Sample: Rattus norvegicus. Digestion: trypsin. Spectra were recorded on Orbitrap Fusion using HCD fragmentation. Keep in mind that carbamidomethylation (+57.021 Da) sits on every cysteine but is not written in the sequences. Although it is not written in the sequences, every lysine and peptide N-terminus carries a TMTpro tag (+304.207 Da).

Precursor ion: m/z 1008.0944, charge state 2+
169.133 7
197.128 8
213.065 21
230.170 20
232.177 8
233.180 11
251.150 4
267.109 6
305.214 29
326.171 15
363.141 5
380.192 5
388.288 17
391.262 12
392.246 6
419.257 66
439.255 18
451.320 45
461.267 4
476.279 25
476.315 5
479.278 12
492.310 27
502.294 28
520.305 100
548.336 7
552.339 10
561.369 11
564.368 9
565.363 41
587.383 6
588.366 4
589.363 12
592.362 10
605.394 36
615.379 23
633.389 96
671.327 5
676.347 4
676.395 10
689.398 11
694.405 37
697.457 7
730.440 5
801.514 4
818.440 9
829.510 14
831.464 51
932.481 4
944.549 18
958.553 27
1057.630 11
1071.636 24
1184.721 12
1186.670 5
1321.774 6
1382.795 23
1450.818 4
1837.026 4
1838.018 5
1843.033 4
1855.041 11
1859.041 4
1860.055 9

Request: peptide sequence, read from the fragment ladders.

The 2+ precursor at m/z 1008.0944 corresponds to a neutral mass of 2014.174 Da.

For the y series, read from the C-terminus and start from water plus a proton (19.018):
y1 451.320: +432.302 = K(+304.21)
y2 565.363: +114.043 = N
y3 694.405: +129.042 = E
y4 831.464: +137.059 = H
y5 944.549: +113.085 = L/I
y6 1057.630: +113.081 = L/I
y7 1186.670: +129.040 = E
y9 1382.795: +196.125 = a gap consistent with P + V
From: last y ion; to: whole peptide (MH+); difference: 632.39 = residues not identified by this step

Take a proton (1.007) as the start and read the b series from the N-terminus:
b1 419.257: +418.250 = N with the terminal +304.21
b2 520.305: +101.048 = T
b3 633.389: +113.084 = L/I
b4 730.440: +97.051 = P
b5 829.510: +99.070 = V
b6 958.553: +129.043 = E
b7 1071.636: +113.083 = L/I
b8 1184.721: +113.085 = L/I
b9 1321.774: +137.053 = H
b10 1450.818: +129.044 = E
How far from the last b ion to MH+ minus water? 546.35 = a gap consistent with K(+304.21) + N

It matches NTLPVELLHENK, which is 2014.171 Da by calculation. Caveat: nothing in these steps tells L from I.

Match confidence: 0.99
Explained peaks: 451.320 (y1); 565.363 (y2); 694.405 (y3); 831.464 (y4); 944.549 (y5); 1057.630 (y6); 1186.670 (y7); 1382.795 (y9); 419.257 (b1); 520.305 (b2); 633.389 (b3); 730.440 (b4); 829.510 (b5); 958.553 (b6); 1071.636 (b7); 1184.721 (b8); 1321.774 (b9); 1450.818 (b10); 548.336 (y2-NH3); 676.395 (y3-H2O); 502.294 (b2-H2O); 615.379 (b3-H2O); 391.262 (a1); 492.310 (a2); 605.394 (a3); 801.514 (a5); 169.133 (PV-CO internal); 197.128 (PV internal); 251.150 (LH internal); 267.109 (HE internal); 326.171 (PVE internal); 380.192 (LHE internal); 439.255 (LPVE internal); 552.339 (PVELL internal); 689.398 (PVELLH internal); 305.214 (intact tag)